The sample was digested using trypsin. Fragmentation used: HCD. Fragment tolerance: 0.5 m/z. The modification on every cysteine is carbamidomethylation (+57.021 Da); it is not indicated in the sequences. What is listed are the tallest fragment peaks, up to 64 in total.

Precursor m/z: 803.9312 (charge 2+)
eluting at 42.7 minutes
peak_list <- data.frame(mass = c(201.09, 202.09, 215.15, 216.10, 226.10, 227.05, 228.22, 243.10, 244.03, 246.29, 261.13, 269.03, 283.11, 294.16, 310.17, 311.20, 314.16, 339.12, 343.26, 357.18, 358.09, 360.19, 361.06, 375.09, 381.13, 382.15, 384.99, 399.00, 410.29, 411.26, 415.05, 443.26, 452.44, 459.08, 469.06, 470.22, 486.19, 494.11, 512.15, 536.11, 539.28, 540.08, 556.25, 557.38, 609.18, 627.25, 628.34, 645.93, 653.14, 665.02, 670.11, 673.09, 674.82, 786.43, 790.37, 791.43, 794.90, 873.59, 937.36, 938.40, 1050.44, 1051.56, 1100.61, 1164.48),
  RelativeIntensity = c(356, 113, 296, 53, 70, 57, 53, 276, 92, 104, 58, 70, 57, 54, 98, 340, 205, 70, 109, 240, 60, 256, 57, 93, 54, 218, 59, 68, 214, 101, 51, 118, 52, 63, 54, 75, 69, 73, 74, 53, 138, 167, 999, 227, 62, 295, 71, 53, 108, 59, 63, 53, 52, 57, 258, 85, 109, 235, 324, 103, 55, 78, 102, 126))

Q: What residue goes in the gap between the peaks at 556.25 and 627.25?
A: The difference is 71.00, which corresponds to alanine (A), residue mass 71.04.

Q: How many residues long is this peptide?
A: 14 amino acid residues.

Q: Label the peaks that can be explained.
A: y2 +VK = 246.29, y3 +N = 360.19, y4 +V = 459.08, y5 +P = 556.25, y6 +A = 627.25, y7 +Y = 790.37, y8 +M(ox) = 937.36, y9 +I = 1050.44, y10 +N = 1164.48, b2 +TV = 201.09, b3 +L = 314.16, b4 +E = 443.26, b9 = 1051.56, y3-NH3 = 343.26, b5-NH3 = 540.08, b6-NH3 = 653.14, b5-H2O or y5-NH3 = 539.28, prec-H2O++ = 794.90, y3 iso1 = 361.06, y6 iso1 = 628.34, y7 iso1 = 791.43, y8 iso1 = 938.40

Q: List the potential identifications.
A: {"TVLENIM(ox)YAPVNVK": "confident"}

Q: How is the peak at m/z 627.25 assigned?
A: At m/z 627.25 the ion is y6, which denotes the last 6 residues (APVNVK), charge 1+.

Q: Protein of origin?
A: Arginine transport ATP-binding protein ArtM (artM, P54537), residues 93 to 106.

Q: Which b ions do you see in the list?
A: b2, b3, b4 and b9.

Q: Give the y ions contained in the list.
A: y2, y3, y4, y5, y6, y7, y8, y9 and y10.